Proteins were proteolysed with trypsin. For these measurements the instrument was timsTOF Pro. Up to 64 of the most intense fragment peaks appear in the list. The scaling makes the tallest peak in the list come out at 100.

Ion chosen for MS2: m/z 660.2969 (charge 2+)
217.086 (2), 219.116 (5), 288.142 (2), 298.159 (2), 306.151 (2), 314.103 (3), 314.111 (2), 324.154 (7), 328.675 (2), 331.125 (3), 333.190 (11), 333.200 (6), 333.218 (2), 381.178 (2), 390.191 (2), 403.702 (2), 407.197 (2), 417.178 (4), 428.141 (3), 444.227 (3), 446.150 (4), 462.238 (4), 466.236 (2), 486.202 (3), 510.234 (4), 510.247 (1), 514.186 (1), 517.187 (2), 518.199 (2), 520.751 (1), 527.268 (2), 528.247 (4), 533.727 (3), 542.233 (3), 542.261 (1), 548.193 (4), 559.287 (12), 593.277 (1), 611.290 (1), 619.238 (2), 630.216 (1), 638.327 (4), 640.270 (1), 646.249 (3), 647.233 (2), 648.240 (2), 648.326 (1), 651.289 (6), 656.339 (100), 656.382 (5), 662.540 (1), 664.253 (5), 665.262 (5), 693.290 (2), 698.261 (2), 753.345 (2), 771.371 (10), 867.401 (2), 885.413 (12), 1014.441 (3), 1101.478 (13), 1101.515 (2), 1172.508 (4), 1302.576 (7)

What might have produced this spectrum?
FASENDPPEWK (prob. 99%)

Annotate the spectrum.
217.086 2 n/a
219.116 5 b2
288.142 2 n/a
298.159 2 n/a
306.151 2 n/a
314.103 3 n/a
314.111 2 n/a
324.154 7 int. PPE
328.675 2 y5++
331.125 3 int. SEN
333.190 11 y2
333.200 6 n/a
333.218 2 n/a
381.178 2 n/a
390.191 2 n/a
403.702 2 n/a
407.197 2 n/a
417.178 4 b4-H2O
428.141 3 n/a
444.227 3 y3-H2O
446.150 4 int. SEND
462.238 4 y3
466.236 2 n/a
486.202 3 n/a
510.234 4 int. PPEW
510.247 1 n/a
514.186 1 n/a
517.187 2 n/a
518.199 2 n/a
520.751 1 n/a
527.268 2 n/a
528.247 4 n/a
533.727 3 n/a
542.233 3 y9-H2O++
542.261 1 y4-NH3
548.193 4 n/a
559.287 12 y4
593.277 1 n/a
611.290 1 n/a
619.238 2 n/a
630.216 1 n/a
638.327 4 y5-H2O
640.270 1 n/a
646.249 3 b6-H2O
647.233 2 b6-NH3
648.240 2 n/a
648.326 1 n/a
651.289 6 parent-H2O++
656.339 100 y5
656.382 5 n/a
662.540 1 n/a
664.253 5 b6
665.262 5 n/a
693.290 2 n/a
698.261 2 n/a
753.345 2 y6-H2O
771.371 10 y6
867.401 2 y7-H2O
885.413 12 y7
1014.441 3 y8
1101.478 13 y9
1101.515 2 n/a
1172.508 4 y10
1302.576 7 n/a

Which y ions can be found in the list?
y2, y3, y4, y5, y6, y7, y8, y9 and y10.

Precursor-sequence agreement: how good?
The theoretical m/z is 660.2988, which gives an error of -2.8 ppm.